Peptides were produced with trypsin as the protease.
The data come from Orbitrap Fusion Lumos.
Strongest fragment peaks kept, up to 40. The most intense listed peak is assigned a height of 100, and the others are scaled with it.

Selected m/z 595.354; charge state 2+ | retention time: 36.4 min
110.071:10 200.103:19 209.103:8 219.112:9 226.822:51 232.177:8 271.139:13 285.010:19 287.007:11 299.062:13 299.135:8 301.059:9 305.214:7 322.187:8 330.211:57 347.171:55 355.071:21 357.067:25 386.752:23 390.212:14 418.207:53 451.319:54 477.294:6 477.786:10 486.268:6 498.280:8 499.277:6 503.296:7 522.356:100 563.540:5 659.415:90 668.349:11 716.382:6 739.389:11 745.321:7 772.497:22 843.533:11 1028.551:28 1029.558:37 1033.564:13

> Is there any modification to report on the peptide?
Yes. Modification(s): a TMTpro tag on K8.

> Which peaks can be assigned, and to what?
[(451.319, "y1 +K[+304.2071]"), (522.356, "y2 +A"), (659.415, "y3 +H"), (772.497, "y4 +I"), (386.752, "y4 2+"), (843.533, "y5 +A"), (219.112, "b2 +FA"), (347.171, "b3 +Q"), (418.207, "b4 +A"), (668.349, "b6 +IH"), (739.389, "b7 +A"), (477.786, "y6-NH3 2+"), (390.212, "a4"), (200.103, "int AQ"), (209.103, "int HA"), (271.139, "int AQA"), (322.187, "int AIH"), (110.071, "imm(H)"), (305.214, "intact tag")]

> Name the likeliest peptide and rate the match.
  FAQAIHAK[+304.2071] (prob. 0.99)

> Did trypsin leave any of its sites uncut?
No missed cleavages.